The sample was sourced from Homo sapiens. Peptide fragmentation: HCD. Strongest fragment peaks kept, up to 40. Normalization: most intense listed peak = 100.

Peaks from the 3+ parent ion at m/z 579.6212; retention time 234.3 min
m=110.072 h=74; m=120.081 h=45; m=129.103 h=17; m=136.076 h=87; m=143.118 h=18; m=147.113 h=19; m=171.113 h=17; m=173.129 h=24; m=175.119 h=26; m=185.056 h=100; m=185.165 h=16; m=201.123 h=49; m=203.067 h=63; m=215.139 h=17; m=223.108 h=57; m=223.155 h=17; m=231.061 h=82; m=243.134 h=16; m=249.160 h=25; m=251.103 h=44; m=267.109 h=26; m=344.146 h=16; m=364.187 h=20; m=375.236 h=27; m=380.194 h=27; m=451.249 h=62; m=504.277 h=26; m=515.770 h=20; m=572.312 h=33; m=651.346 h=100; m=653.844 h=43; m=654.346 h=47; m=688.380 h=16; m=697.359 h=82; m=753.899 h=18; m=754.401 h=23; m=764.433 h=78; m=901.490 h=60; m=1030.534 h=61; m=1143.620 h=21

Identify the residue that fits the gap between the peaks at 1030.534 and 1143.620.
The match is leucine or isoleucine (L/I): gap 113.086, residue mass 113.084.

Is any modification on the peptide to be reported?
Reportable modification: yes; deamidation on N2.

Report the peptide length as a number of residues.
Number of residues: 14.

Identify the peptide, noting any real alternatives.
  DN[Deamidated]LSYIEHIFEISR [secure]

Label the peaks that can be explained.
175.119 [y_1 +R], 375.236 [y_3 +IS], 504.277 [y_4 +E], 651.346 [y_5 +F], 764.433 [y_6 +I], 901.490 [y_7 +H], 451.249 [y_7 2+], 1030.534 [y_8 +E], 515.770 [y_8 2+], 1143.620 [y_9 +I], 572.312 [y_9 2+], 653.844 [y_10 2+ +Y], 697.359 [y_11 2+ +S], 753.899 [y_12 2+ +L], 231.061 [b_2 +DN[Deamidated]], 344.146 [b_3 +L], 203.067 [a_2], 173.129 [int(LS-CO)], 201.123 [int(LS)], 215.139 [int(IE-CO)], 223.108 [int(SY-CO)], 243.134 [int(IE)], 251.103 [int(SY)], 267.109 [int(EH)], 364.187 [int(LSY)], 380.194 [int(IEH)], 110.072 [imm(H)], 120.081 [imm(F)], 136.076 [imm(Y)], 654.346 [y_10 2+ iso1], 754.401 [y_12 2+ iso1]

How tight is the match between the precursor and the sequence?
Error 0.0 ppm vs. calculated m/z 579.6212.

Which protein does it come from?
Astrocytic phosphoprotein PEA-15 (PEA15, Q15121), residues 58 to 71.